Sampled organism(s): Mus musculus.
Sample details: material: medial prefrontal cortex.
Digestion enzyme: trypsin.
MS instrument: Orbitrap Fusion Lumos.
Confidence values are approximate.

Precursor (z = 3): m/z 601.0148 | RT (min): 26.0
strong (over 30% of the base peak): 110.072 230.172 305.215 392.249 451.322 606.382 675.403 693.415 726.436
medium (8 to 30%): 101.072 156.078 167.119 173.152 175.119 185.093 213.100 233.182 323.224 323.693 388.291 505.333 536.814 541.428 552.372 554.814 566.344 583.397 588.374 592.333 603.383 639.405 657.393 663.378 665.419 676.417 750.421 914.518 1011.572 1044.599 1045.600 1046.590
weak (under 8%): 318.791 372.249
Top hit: (+304.21)-SITSPPSTSSTK(+304.21)
Chance of being right: 0.99
Competing matches: none close
Modified residues: a TMTpro tag on the N-terminus and a TMTpro tag on K12
Calculated mass: 1800.0126 Da
Mass error: +5.5 ppm
Share of listed intensity explained: 54%
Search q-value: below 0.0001
Taxon: Mus musculus
Observed mass: 1800.023 Da
Fragment matches:
451.322	y1
552.372	y2
639.405	y3
726.436	y4
914.518	y6
1011.572	y7
554.814	y8++
392.249	b1
505.333	b2
606.382	b3
693.415	b4
588.374	b3-H2O
675.403	b4-H2O
665.419	a4
185.093	internal-SP
305.215	cleaved tag